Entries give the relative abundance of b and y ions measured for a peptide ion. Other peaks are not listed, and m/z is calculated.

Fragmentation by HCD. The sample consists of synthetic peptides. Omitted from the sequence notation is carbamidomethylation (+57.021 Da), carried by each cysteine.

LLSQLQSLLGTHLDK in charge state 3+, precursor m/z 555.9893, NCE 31
mz[147.113]=13 y1
mz[227.175]=32 b2
mz[262.140]=6 y2
mz[314.207]=5 b3
mz[375.224]=7 y3
mz[392.222]=7 y7^2+
mz[442.266]=6 b4
mz[512.283]=10 y4
mz[556.309]=100 y10^2+
mz[612.851]=9 y11^2+
mz[613.330]=13 y5
mz[670.352]=42 y6
mz[720.396]=43 y13^2+
mz[776.938]=8 y14^2+
mz[783.436]=31 y7
mz[896.520]=11 y8
mz[983.552]=23 y9
mz[1111.611]=9 y10
mz[1224.695]=8 y11

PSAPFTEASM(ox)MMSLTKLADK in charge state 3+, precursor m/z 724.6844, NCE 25
mz[147.113]=10 y1
mz[185.092]=18 b2
mz[256.129]=31 b3
mz[262.140]=4 y2
mz[721.856]=7 y13^2+
mz[786.378]=6 y14^2+
mz[836.901]=7 y15^2+
mz[875.520]=6 y8
mz[888.410]=6 b9
mz[910.436]=6 y16^2+
mz[955.957]=6 b18^2+
mz[958.962]=100 y17^2+
mz[994.481]=44 y18^2+
mz[1037.996]=31 y19^2+

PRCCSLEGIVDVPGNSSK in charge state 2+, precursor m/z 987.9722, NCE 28
mz[234.145]=3 y2
mz[254.161]=3 b2
mz[321.177]=5 y3
mz[589.294]=100 y6
mz[644.295]=5 b11^2+
mz[688.362]=31 y7
mz[803.389]=10 y8
mz[902.458]=10 y9
mz[903.381]=13 b7
mz[1073.487]=12 b9
mz[1172.555]=10 b10
mz[1287.582]=53 b11
mz[1386.650]=41 b12

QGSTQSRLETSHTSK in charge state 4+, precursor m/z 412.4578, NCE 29
mz[147.113]=40 y1
mz[234.145]=24 y2
mz[236.629]=21 y4^2+
mz[280.145]=13 y5^2+
mz[335.193]=53 y3
mz[373.183]=11 b7^2+
mz[374.167]=12 b4
mz[382.535]=92 y10^3+
mz[425.221]=46 y11^3+
mz[458.904]=25 y12^3+
mz[472.251]=16 y4
mz[487.915]=17 y13^3+
mz[500.906]=24 b14^3+
mz[506.922]=11 y14^3+
mz[559.283]=14 y5
mz[573.299]=100 y10^2+
mz[637.328]=57 y11^2+
mz[660.331]=24 y6
mz[687.852]=18 y12^2+

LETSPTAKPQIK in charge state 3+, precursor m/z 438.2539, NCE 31
mz[147.113]=14 y1
mz[243.134]=20 b2
mz[243.158]=2 y4^2+
mz[260.197]=4 y2
mz[393.248]=4 y7^2+
mz[441.774]=100 y8^2+
mz[485.290]=39 y9^2+
mz[485.308]=39 y4
mz[528.266]=2 b5
mz[535.814]=23 y10^2+
mz[600.335]=21 y11^2+
mz[613.403]=6 y5
mz[684.440]=9 y6
mz[785.488]=11 y7
mz[882.541]=22 y8
mz[969.573]=4 y9

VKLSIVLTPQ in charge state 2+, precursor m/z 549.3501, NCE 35
mz[147.076]=20 y1
mz[228.171]=4 b2
mz[244.129]=100 y2
mz[271.189]=1 b5^2+
mz[341.255]=2 b3
mz[345.177]=8 y3
mz[428.287]=2 b4
mz[458.261]=1 y4
mz[541.371]=6 b5
mz[557.329]=1 y5
mz[640.439]=4 b6
mz[670.413]=1 y6
mz[753.523]=3 b7
mz[854.571]=3 b8

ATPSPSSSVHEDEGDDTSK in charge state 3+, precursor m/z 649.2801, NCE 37
mz[147.113]=46 y1
mz[173.092]=24 b2
mz[234.145]=35 y2
mz[335.193]=46 y3
mz[450.219]=21 y4
mz[566.723]=18 y10^2+
mz[622.268]=33 y6
mz[703.289]=17 y13^2+
mz[746.805]=17 y14^2+
mz[751.310]=19 y7
mz[795.332]=100 y15^2+
mz[866.337]=41 y8
mz[995.380]=33 y9
mz[1132.439]=36 y10

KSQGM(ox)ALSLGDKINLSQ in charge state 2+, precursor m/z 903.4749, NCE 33
mz[147.076]=80 y1
mz[216.134]=13 b2
mz[234.108]=100 y2
mz[344.193]=19 b3
mz[347.193]=15 y3
mz[401.214]=7 b4
mz[461.235]=18 y4
mz[548.250]=10 b5
mz[574.320]=7 y5
mz[616.819]=5 b12^2+
mz[619.287]=22 b6
mz[673.361]=38 b13^2+
mz[702.414]=19 y6
mz[730.382]=59 b14^2+
mz[732.371]=59 b7
mz[786.924]=26 b15^2+
mz[819.403]=29 b8
mz[830.440]=16 b16^2+
mz[874.463]=31 y8
mz[932.487]=36 b9
mz[987.547]=12 y9
mz[989.508]=13 b10
mz[1074.579]=29 y10
mz[1104.535]=46 b11
mz[1187.663]=10 y11
mz[1232.630]=14 b12
mz[1258.700]=9 y12
mz[1345.714]=7 b13

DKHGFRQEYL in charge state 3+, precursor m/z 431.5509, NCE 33
mz[132.102]=61 y1
mz[191.098]=5 b3^2+
mz[219.608]=1 b4^2+
mz[244.129]=12 b2
mz[295.165]=8 y2
mz[371.193]=6 b6^2+
mz[381.188]=6 b3
mz[435.222]=15 b7^2+
mz[438.210]=3 b4
mz[456.732]=2 y7^2+
mz[499.744]=100 b8^2+
mz[525.262]=2 y8^2+
mz[581.275]=21 b9^2+
mz[585.278]=1 b5
mz[708.367]=1 y5
mz[741.379]=1 b6
mz[869.438]=1 b7
mz[912.457]=1 y7
mz[998.480]=6 b8

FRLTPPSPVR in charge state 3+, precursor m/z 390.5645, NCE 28
mz[175.119]=13 y1
mz[186.124]=9 y3^2+
mz[209.134]=1 b3^2+
mz[259.658]=10 b4^2+
mz[274.187]=5 y2
mz[278.166]=6 y5^2+
mz[304.177]=8 b2
mz[308.184]=25 b5^2+
mz[326.692]=19 y6^2+
mz[356.711]=6 b6^2+
mz[371.240]=54 y3
mz[400.227]=2 b7^2+
mz[417.261]=7 b3
mz[458.272]=33 y4
mz[518.309]=100 b4
mz[555.325]=74 y5
mz[615.361]=2 b5
mz[652.378]=5 y6
mz[799.446]=2 b7

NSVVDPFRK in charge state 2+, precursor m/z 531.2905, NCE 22
mz[147.113]=12 y1
mz[202.082]=27 b2
mz[301.151]=68 b3
mz[381.219]=2 y6^2+
mz[400.219]=18 b4
mz[430.753]=35 y7^2+
mz[474.269]=23 y8^2+
mz[515.246]=41 b5
mz[547.335]=100 y4
mz[662.362]=54 y5
mz[761.430]=86 y6
mz[860.499]=23 y7
mz[915.468]=7 b8

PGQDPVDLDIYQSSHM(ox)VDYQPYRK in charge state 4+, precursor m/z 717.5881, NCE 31
mz[147.113]=7 y1
mz[155.081]=8 b2
mz[282.169]=18 y4^2+
mz[283.140]=17 b3
mz[303.214]=3 y2
mz[398.167]=97 b4
mz[427.730]=13 y6^2+
mz[466.277]=4 y3
mz[495.220]=21 b5
mz[563.330]=100 y4
mz[594.288]=25 b6
mz[606.614]=8 y14^3+
mz[676.824]=14 y10^2+
mz[709.315]=68 b7
mz[720.340]=14 y11^2+
mz[720.346]=14 y17^3+
mz[763.856]=39 y12^2+
mz[822.399]=9 b8
mz[824.062]=19 y20^3+
mz[827.886]=30 y13^2+
mz[854.452]=32 y6
mz[900.399]=11 b16^2+
mz[909.417]=62 y14^2+
mz[937.426]=78 b9
mz[965.959]=17 y15^2+
mz[969.479]=12 y7
mz[1007.447]=19 b18^2+
mz[1023.473]=18 y16^2+
mz[1050.510]=20 b10
mz[1068.547]=9 y8
mz[1080.015]=5 y17^2+
mz[1137.528]=19 y18^2+

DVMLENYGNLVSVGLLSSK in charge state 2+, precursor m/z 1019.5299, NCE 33
mz[147.113]=6 y1
mz[215.103]=63 b2
mz[234.145]=15 y2
mz[321.177]=48 y3
mz[346.143]=88 b3
mz[434.261]=34 y4
mz[459.227]=25 b4
mz[547.345]=9 y5
mz[588.270]=13 b5
mz[604.366]=85 y6
mz[702.313]=6 b6
mz[703.435]=25 y7
mz[790.467]=100 y8
mz[865.376]=18 b7
mz[889.535]=46 y9
mz[922.398]=3 b8
mz[1002.619]=20 y10
mz[1036.440]=2 b9
mz[1116.662]=14 y11
mz[1149.525]=12 b10
mz[1173.684]=69 y12
mz[1248.593]=2 b11
mz[1336.747]=26 y13
mz[1450.790]=26 y14
mz[1579.833]=14 y15
mz[1692.917]=4 y16